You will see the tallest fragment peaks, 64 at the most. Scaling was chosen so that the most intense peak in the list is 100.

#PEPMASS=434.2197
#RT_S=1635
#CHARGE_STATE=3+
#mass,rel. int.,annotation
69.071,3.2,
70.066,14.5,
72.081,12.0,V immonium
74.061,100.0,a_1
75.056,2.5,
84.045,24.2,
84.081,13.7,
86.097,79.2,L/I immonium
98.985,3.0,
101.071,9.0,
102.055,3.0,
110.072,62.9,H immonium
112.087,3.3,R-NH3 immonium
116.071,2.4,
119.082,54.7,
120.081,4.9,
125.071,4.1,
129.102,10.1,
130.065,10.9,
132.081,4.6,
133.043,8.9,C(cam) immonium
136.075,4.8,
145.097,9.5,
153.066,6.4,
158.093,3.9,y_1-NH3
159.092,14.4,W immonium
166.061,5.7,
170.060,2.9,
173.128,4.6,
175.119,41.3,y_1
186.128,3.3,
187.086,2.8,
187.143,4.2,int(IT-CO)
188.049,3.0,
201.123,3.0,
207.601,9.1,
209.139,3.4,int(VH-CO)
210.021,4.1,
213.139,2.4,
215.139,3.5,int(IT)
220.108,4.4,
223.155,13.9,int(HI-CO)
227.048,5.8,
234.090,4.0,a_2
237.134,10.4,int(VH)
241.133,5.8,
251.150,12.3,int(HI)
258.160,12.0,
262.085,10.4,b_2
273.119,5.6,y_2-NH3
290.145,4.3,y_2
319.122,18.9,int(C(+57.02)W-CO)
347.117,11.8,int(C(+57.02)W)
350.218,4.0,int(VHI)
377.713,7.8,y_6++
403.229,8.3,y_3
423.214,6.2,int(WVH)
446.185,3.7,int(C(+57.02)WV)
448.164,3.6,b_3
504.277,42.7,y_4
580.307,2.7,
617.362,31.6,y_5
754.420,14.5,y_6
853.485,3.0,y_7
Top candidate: TC(+57.02)WVHITLDR (99%)
Precursor error: -1.6 ppm; Matched intensity: 68%; Source protein: E3 ubiquitin-protein ligase TRIM21 (Trim21, Q62191); Position in protein: 288-297; Taxon: Mus musculus; Observed mass: 1299.637 Da

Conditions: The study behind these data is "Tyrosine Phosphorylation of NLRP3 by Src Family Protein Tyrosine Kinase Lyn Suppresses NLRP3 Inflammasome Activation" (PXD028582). The sample derives from Mus musculus. Digestion was done with trypsin. Instrument | Q Exactive HF.